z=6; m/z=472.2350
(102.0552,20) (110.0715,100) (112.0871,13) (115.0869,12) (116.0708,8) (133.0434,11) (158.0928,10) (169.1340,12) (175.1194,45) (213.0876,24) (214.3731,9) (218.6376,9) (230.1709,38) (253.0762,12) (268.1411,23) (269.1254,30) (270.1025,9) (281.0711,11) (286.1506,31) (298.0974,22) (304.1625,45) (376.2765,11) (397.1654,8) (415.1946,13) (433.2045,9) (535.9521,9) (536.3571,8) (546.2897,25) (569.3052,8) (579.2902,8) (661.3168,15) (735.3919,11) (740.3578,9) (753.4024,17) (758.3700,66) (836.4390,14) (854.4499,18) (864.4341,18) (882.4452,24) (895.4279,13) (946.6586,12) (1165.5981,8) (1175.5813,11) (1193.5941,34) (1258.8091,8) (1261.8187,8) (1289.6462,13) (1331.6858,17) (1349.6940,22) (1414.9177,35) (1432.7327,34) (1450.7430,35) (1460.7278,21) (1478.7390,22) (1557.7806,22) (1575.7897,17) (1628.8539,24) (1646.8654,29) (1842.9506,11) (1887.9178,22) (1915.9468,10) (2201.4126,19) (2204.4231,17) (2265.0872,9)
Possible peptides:
1. ERPVDREPVDREPVVC(+57.02)HPDLEER [high]
Mods: carbamidomethylation on C16
Elemental formula: C118H190N38O41S
Bonds covered: 14 of 22
Protein: Tether containing UBX domain for GLUT4 (ASPSCR1, Q9BZE9)
Taxon: Homo sapiens
Peak assignments: {"H immonium": 110.0715, "y(6)": 758.3700, "y(2)": 304.1625, "y(1)": 175.1194, "a(12)": 1450.7430, "b(10)": 1193.5941, "b(2)": 286.1506, "b(2)-NH3": 269.1254, "y(4)": 546.2897, "int(PD)": 213.0876, "b(7)": 882.4452, "b(2)-H2O": 268.1411, "int(C(+57.02)H)": 298.0974, "b(12)": 1478.7390, "b(13)-H2O": 1557.7806, "b(11)": 1349.6940, "b(12)-H2O": 1460.7278, "a(1)": 102.0552, "b(7)-H2O": 864.4341, "a(7)": 854.4499, "b(11)-H2O": 1331.6858, "b(13)": 1575.7897, "b(6)": 753.4024, "y(5)": 661.3168, "y(3)-H2O": 415.1946, "y(7)": 895.4279, "R-NH3 immonium": 112.0871, "C(cam) immonium": 133.0434, "b(10)-H2O": 1175.5813, "b(6)-H2O": 735.3919, "b(16)-H2O": 1915.9468, "y(1)-NH3": 158.0928, "b(19)-H2O": 2265.0872, "y(3)": 433.2045, "int(C(+57.02)H-CO)": 270.1025, "y(12)++": 740.3578, "b(5)-H2O": 579.2902, "int(VC(+57.02)H)": 397.1654, "a(10)": 1165.5981}

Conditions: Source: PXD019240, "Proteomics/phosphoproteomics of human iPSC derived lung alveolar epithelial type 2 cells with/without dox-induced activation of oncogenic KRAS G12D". The sample is from Homo sapiens. Conditions of this sample: strain: iPSC line with NKX2-1 GFP and SFTPC tdTomato reporters; material: iPSC-derived alveolar epithelial type 2 cells; genotype: doxycycline-inducible KRAS G12D in AAVS1; extract: whole proteome; tmt mix: doxycycline vs vehicle. Enzyme: trypsin. Mass spectrometer used: Q Exactive HF-X. Where isotope peaks gave a fragment's charge, it was converted to its singly charged m/z.